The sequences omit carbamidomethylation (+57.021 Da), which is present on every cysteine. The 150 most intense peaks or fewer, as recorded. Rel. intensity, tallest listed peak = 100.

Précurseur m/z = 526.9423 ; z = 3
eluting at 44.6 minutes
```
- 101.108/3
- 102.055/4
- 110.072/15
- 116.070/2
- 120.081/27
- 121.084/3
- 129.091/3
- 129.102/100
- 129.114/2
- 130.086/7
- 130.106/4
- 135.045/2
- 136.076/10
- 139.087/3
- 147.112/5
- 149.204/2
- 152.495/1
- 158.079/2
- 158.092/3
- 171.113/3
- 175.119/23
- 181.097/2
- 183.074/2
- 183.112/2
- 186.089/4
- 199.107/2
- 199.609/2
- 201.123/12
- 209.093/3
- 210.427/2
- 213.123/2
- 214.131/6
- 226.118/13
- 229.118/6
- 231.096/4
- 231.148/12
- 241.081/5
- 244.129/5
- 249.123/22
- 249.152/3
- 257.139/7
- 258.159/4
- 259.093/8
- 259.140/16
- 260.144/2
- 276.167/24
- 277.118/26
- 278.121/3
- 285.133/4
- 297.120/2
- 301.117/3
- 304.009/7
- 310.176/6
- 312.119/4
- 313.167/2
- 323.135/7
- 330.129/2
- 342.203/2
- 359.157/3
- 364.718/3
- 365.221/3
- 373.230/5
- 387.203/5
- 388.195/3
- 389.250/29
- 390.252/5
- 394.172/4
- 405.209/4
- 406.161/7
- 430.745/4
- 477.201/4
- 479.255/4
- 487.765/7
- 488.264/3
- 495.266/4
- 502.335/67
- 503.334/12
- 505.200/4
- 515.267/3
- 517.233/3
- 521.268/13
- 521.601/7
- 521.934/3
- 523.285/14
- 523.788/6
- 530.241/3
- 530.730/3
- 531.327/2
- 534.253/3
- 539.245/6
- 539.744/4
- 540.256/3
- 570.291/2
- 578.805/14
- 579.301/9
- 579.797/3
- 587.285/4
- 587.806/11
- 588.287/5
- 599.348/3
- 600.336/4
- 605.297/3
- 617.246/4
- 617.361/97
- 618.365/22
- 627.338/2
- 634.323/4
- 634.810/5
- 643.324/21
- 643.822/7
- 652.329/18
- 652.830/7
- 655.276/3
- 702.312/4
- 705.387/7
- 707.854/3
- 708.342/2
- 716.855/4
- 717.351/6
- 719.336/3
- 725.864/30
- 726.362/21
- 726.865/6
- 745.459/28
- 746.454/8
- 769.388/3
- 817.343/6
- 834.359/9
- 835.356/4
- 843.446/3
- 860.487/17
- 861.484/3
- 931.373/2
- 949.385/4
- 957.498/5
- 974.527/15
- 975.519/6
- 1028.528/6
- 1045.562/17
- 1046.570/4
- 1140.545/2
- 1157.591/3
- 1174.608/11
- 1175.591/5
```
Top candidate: KFEEANDKDLITR
Match confidence: 99%
Calculated monoisotopic mass: 1577.8049 Da
Intensity explained: 71%
Species: Helicobacter cinaedi
Precursor neutral mass: 1577.805 Da
Residues whose order the peaks leave open: none
Identified fragments: y1 +R (175.119), y3 +IT (389.250), y4 +L (502.335), y5 +D (617.361), y6 +K (745.459), y6(2+) (373.230), y7 +D (860.487), y7(2+) (430.745), y8 +N (974.527), y8(2+) (487.765), y9 +A (1045.562), y9(2+) (523.285), y10 +E (1174.608), y10(2+) (587.806), y12(2+) +FE (725.864), b2 +KF (276.167), b3 +E (405.209), b4 +E (534.253), b5 +A (605.297), b6 +N (719.336), b7 +D (834.359), b9(2+) +KD (539.245), b11(2+) +LI (652.329), y1-NH3 (158.092), y5-H2O (599.348), y5-NH3 (600.336), y6-NH3(2+) (364.718), y8-NH3 (957.498), y8-NH3(2+) (479.255), y9-NH3 (1028.528), y10-H2O(2+) (578.805), y12-H2O(2+) (716.855), y12-NH3(2+) (717.351), b2-H2O (258.159), b2-NH3 (259.140), b3-H2O (387.203), b4-NH3 (517.233), b5-H2O (587.285), b6-NH3 (702.312), b7-NH3 (817.343), b9-H2O(2+) (530.241), b9-NH3(2+) (530.730), b11-H2O(2+) (643.324), a1 (101.108), parent-NH3(3+) (521.268), internal AN (186.089), internal DL-CO (201.123), internal DL (229.118), internal EE-CO (231.096), internal EE-H2O (241.081), internal DK (244.129), internal FE-CO (249.123), internal EE (259.093), internal FE (277.118), internal EEA-H2O (312.119), internal EEA (330.129), internal DLI (342.203), internal DKD (359.157), internal FEE (406.161), internal FEEA (477.201), imm(E) (102.055), imm(F) (120.081), imm(R) (129.114), imm(F) M+1 (121.084), b2-NH3 M+1 (260.144), internal FE M+1 (278.121), y6-NH3(2+) M+1 (365.221), y3 M+1 (390.252), y8(2+) M+1 (488.264), y4 M+1 (503.334), parent-NH3(3+) M+1 (521.601), parent-NH3(3+) M+2 (521.934), y9(2+) M+1 (523.788), b9(2+) M+1 (539.744), y5 M+1 (618.365), b11-H2O(2+) M+1 (643.822), b11(2+) M+1 (652.830), y12(2+) M+1 (726.362), y12(2+) M+2 (726.865), b7 M+1 (835.356), y7 M+1 (861.484), y9 M+1 (1046.570)

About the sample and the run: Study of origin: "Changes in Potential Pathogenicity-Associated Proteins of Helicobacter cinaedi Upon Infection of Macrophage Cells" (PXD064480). Species of origin: Helicobacter cinaedi CCUG 18818 = ATCC BAA-847. Experimental condition: strain: ATCC BAA-847. Proteins were cut into peptides with trypsin. Source instrument: Q Exactive HF.